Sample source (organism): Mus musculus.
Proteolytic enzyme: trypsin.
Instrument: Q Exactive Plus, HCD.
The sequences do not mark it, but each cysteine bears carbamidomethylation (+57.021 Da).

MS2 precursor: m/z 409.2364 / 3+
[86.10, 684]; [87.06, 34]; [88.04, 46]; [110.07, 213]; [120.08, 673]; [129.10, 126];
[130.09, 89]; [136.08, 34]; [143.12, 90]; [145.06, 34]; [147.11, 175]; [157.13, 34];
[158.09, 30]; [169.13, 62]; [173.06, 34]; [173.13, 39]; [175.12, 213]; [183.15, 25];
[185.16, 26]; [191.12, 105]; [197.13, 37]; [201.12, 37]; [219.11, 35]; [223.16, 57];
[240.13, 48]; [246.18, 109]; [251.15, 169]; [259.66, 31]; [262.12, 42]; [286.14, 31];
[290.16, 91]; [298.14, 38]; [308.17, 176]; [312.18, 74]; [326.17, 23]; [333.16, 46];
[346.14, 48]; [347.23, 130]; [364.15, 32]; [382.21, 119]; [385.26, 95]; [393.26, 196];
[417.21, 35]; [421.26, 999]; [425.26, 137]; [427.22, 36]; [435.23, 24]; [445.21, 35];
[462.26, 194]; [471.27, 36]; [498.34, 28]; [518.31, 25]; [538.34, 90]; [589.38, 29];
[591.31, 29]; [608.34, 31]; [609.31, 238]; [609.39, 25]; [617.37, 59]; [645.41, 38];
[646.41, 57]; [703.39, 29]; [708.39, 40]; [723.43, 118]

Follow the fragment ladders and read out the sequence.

The uncharged mass of the precursor at m/z 409.2364 (3+) is 1224.687 Da.

The y ladder begins at 19.018 (water plus a proton) and is read from the C-terminus:
y1 147.11: +128.09 = K
y2 246.18: +99.07 = V
y3 347.23: +101.05 = T
y4 462.26: +115.03 = tentatively D
y6 708.39: +246.13 = perhaps F + V (order unknown)
Delta (MH+ - last y): 517.30 = a gap, not read here

b series, N-terminal residue first, counted from a proton (1.007):
b2 251.15: +250.14 = perhaps H + L/I (order unknown)
b3 308.17: +57.02 = G
b4 421.26: +113.09 = L/I
b5 518.31: +97.05 = P
b6 617.37: +99.06 = V

From b 617.37, y 462.26 and the neutral mass: 147.07 = F

What the steps support is <gap 250.14>GLPVF<gap 115.03>TVK; they leave the rest open. Leu and Ile weigh the same, so both are written L.

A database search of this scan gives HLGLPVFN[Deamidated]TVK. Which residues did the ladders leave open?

- HL: calculated 250.143, observed 250.14
- N[Deamidated]: calculated 115.027, observed 115.03
Total: 1224.687 Da calculated, 1224.687 Da from the precursor.

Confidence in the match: secure
Peak labels: imm(L/I) at 86.10, imm(H) at 110.07, imm(F) at 120.08, y1-H2O at 129.10, y1-NH3 at 130.09, y1 at 147.11, int. PV-CO at 169.13, int. TV-CO at 173.13, int. PV at 197.13, int. TV at 201.12, a2 at 223.16, y2 at 246.18, b2 at 251.15, b5^2+ at 259.66, b3-H2O at 290.16, b3 at 308.17, int. FN[Deamidated]T-H2O at 346.14, y3 at 347.23, int. FN[Deamidated]T at 364.15, a4 at 393.26, b4 at 421.26, y4 at 462.26, b5 at 518.31, a6 at 589.38, y5-H2O at 591.31, b6 at 617.37, y6 at 708.39